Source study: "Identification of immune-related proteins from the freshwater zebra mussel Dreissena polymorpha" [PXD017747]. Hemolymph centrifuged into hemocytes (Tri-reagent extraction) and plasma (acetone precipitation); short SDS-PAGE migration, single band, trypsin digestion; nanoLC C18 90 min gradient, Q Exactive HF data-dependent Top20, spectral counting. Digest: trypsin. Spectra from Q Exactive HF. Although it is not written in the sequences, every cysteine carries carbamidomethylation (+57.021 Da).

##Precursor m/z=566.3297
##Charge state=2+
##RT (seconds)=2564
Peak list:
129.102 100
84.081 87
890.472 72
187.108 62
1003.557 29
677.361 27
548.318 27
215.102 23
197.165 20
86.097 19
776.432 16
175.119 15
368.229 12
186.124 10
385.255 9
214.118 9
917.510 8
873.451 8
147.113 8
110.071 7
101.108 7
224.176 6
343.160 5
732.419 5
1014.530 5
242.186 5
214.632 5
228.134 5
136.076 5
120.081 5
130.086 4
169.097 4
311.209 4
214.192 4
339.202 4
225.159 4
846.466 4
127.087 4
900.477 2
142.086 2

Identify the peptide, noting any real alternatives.
KINVEYPLR
P(correct): 99%
Other possibilities: -

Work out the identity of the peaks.
imm(K-17) = 84.081; imm(L/I) = 86.097; a1 = 101.108; imm(Y) = 136.076; y1 = 175.119; internal NV-28 = 186.124; internal NV = 214.118; a2 = 214.192; b2-18 = 224.176; b2-17 = 225.159; internal IN = 228.134; b2 = 242.186; b3-17 = 339.202; internal NVE = 343.160; y3-17 = 368.229; y3 = 385.255; y4 = 548.318; y5 = 677.361; y6 = 776.432; y7-17 = 873.451; y7 = 890.472; y8 = 1003.557

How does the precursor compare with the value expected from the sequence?
Theory gives m/z 566.3297; the error is then 0.0 ppm.

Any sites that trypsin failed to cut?
Yes; the enzyme missed 1, after K1.

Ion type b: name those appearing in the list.
b2.